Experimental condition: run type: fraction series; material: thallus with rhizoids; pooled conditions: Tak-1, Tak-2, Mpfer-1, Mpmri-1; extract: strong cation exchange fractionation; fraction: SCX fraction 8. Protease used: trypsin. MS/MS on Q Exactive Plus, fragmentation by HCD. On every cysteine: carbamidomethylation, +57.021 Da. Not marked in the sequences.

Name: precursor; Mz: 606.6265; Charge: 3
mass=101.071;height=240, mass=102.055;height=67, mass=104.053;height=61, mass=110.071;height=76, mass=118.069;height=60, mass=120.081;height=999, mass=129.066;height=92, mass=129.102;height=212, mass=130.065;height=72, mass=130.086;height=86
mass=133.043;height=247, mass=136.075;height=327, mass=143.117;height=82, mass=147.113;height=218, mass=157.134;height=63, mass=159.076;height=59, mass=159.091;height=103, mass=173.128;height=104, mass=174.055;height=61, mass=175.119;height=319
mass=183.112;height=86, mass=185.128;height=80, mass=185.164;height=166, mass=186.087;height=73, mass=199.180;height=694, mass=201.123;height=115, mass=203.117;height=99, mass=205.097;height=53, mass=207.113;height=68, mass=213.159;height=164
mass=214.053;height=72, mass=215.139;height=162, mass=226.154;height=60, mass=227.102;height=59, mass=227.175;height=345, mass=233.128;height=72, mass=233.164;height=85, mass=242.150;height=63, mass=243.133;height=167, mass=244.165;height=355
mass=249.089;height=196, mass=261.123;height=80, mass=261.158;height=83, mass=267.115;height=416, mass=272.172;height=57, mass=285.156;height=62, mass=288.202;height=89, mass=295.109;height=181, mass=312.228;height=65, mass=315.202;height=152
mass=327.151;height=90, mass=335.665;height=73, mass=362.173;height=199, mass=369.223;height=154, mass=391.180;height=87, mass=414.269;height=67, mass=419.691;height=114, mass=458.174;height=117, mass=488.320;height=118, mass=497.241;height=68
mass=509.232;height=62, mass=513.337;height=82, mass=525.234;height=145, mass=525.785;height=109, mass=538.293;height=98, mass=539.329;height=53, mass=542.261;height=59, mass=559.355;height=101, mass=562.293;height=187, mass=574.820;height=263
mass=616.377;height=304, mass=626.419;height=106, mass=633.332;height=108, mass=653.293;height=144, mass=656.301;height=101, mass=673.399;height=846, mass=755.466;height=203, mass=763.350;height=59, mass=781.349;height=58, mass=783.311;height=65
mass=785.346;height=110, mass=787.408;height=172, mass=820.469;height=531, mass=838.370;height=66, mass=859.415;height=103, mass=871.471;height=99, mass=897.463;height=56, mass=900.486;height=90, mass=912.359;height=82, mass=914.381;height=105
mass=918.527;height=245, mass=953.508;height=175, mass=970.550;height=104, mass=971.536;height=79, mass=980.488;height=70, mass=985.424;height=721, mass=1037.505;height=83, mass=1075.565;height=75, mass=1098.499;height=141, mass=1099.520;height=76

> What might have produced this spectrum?
TM[Oxidation]LYQQGCFGGATVLR (0.99)

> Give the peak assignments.
101.071 = Imm-Q | 104.053 = Imm-M | 120.081 = Imm-F | 133.043 = Imm-C(cam) | 136.075 = Imm-Y | 175.119 = y1 | 186.087 = int. GGA | 249.089 = b2 | 288.202 = y2 | 362.173 = b3 | 488.320 = y4 | 497.241 = a4 | 525.234 = b4 | 559.355 = y5 | 616.377 = y6 | 653.293 = b5 | 673.399 = y7 | 763.350 = b6-18 | 781.349 = b6 | 820.469 = y8 | 838.370 = b7 | 980.488 = y9 | 1037.505 = y10